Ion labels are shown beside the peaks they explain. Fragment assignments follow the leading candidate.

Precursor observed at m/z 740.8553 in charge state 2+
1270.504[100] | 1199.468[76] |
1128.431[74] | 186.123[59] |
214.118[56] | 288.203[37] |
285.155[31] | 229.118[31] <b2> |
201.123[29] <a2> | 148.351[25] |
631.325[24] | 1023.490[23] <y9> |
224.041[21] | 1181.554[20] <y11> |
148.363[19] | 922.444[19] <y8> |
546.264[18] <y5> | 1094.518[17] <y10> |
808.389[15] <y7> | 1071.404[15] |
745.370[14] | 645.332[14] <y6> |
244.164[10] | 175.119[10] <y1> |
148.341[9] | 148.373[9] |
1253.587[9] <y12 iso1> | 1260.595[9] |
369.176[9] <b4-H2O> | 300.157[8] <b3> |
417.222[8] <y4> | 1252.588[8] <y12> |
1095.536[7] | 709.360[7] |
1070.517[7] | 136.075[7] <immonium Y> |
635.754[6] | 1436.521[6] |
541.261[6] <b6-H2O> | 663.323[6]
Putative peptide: DLASATNYVEGNAR
Assignment confidence: 99%
Could also be: n/a
Modified residues: none
Elemental formula: C61H97N19O24
Share of listed intensity explained: 29%
Cleavages seen: 10 of 13
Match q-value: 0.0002
Order not shown by the fragments: D1-L2, G11-A13

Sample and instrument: Conditions of this sample: organism: Saccharomyces cerevisiae. The sample was digested using trypsin. Dissociation method: HCD.